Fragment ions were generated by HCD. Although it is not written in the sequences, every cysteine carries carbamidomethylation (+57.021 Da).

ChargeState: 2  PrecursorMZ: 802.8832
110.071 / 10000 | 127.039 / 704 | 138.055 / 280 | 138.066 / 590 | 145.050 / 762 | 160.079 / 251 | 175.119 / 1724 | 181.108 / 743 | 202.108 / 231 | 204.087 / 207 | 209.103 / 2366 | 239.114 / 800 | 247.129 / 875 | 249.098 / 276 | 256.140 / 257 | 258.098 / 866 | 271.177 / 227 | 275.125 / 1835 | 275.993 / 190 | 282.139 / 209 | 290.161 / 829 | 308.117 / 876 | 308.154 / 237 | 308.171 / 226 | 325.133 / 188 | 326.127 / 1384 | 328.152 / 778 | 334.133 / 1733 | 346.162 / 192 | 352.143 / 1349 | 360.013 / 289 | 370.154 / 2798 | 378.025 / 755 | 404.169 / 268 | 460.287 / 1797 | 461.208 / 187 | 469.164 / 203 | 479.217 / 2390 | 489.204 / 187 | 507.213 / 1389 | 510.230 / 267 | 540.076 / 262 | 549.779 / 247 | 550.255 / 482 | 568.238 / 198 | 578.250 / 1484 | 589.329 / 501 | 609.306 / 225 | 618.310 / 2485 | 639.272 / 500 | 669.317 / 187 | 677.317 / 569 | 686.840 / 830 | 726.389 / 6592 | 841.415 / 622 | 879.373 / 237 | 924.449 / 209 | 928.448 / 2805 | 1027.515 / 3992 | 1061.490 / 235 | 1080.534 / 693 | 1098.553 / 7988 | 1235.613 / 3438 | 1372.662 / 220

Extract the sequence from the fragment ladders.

The precursor has m/z 802.8832 and charge 2+, which gives a neutral mass of 1603.752 Da.

Start at 19.018 (water plus a proton) and follow the y series from the C-terminus:
y1 175.119: +156.101 = R
y? 460.287: +285.168 = a gap that this step does not resolve
y? 589.329: +129.042 = E
y? 726.389: +137.060 = H
y? 841.415: +115.026 = D
y? 928.448: +87.033 = S
y? 1027.515: +99.067 = V
y? 1098.553: +71.038 = A
y? 1235.613: +137.060 = H
y? 1372.662: +137.049 = H
End of the y ladder to MH+: 232.10 = perhaps M + T (order unknown)

b-ion ladder, read starting at the N-terminus, from a single proton (1.007):
b? 370.154: +369.147 = a gap that this step does not resolve
b? 507.213: +137.059 = H
b? 578.250: +71.037 = A
b? 677.317: +99.067 = V
b? 879.373: +202.056 = perhaps D + S (order unknown)

Result: <232.10>HHAVSDHE<285.168>R, incomplete where a mass is shown.

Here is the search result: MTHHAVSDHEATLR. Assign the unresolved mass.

MT weighs 232.088, for the gap of 232.10.
ATL weighs 285.169, for the gap of 285.168.
Peptide mass: 1603.753 Da (calculated).

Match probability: 0.99
Peak identities: 110.071 -> H immonium; 175.119 -> y1+; 181.108 -> internal HA-CO; 209.103 -> internal HA; 239.114 -> internal TH; 247.129 -> internal HH-CO; 271.177 -> y2-NH3+; 275.125 -> internal HH; 308.171 -> internal HAV; 346.162 -> internal HHA; 352.143 -> b3-H2O+; 370.154 -> b3+; 460.287 -> y4+; 469.164 -> internal SDHE; 479.217 -> a4+; 489.204 -> b4-H2O+; 507.213 -> b4+; 549.779 -> y10++; 550.255 -> a5+; 578.250 -> b5+; 589.329 -> y5+; 609.306 -> y11-H2O++; 618.310 -> y11++; 677.317 -> b6+; 686.840 -> y12++; 726.389 -> y6+; 841.415 -> y7+; 879.373 -> b8+; 928.448 -> y8+; 1027.515 -> y9+; 1080.534 -> y10-H2O+; 1098.553 -> y10+; 1235.613 -> y11+; 1372.662 -> y12+